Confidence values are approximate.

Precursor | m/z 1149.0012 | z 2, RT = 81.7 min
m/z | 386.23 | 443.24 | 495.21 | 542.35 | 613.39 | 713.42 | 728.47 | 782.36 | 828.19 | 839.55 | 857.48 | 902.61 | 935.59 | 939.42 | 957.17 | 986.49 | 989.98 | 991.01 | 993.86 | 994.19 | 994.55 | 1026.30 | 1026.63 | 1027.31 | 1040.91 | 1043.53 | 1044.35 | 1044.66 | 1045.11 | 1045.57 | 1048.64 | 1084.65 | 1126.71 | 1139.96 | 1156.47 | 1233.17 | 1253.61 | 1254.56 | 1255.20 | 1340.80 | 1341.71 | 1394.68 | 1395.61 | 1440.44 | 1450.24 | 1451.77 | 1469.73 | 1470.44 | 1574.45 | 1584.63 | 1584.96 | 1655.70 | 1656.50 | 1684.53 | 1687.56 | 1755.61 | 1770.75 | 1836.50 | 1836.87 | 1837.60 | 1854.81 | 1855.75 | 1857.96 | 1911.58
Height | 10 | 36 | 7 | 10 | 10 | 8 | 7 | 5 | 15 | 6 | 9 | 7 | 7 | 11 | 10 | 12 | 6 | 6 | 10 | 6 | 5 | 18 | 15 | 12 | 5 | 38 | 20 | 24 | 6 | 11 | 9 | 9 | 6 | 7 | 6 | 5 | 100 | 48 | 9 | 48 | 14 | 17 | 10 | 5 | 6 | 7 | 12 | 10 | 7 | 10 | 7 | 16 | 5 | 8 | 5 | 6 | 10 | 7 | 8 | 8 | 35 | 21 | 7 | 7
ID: YFESDADESPLGEEDAVGPAAK, confident, 99%
Modified residues: none
Theoretical neutral mass: 2296.0019 Da
Precursor mass error: -6.1 ppm
Share of listed intensity explained: 64%
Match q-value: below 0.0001
Stretches of unproven order: Y1-F2, P19-K22
Annotated peaks: y4 = 386.23, y5 = 443.24, y6 = 542.35, y7 = 613.39, b6 = 713.42, y8 = 728.47, b7 = 828.19, y9-H2O = 839.55, y9 = 857.48, b8-H2O = 939.42, b8 = 957.17, y10 = 986.49, y20++ = 993.86, b9-H2O = 1026.30, y11 = 1043.53, b9 = 1044.35, precursor-H2O++ = 1139.96, y12 = 1156.47, y13 = 1253.61, y14 = 1340.80, y14 isotope = 1341.71, y15-H2O = 1451.77, y15 = 1469.73, y16 = 1584.63, y17 = 1655.70, b15 = 1684.53, b16 = 1755.61, y18 = 1770.75, b17-H2O = 1836.87, b17 = 1854.81, b17 isotope = 1855.75, y19 = 1857.96

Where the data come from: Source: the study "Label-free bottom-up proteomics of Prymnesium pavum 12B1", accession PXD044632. Organism of origin: Prymnesium parvum. Experimental condition: strain: 12B1; material: lyophilized cell pellet; extract: tryptic peptides (urea/SDS lysate). The protease used was trypsin. Fragmentation was carried out by CID, with Orbitrap Fusion as the instrument. MS2 resolution: low (0.5 m/z tolerance).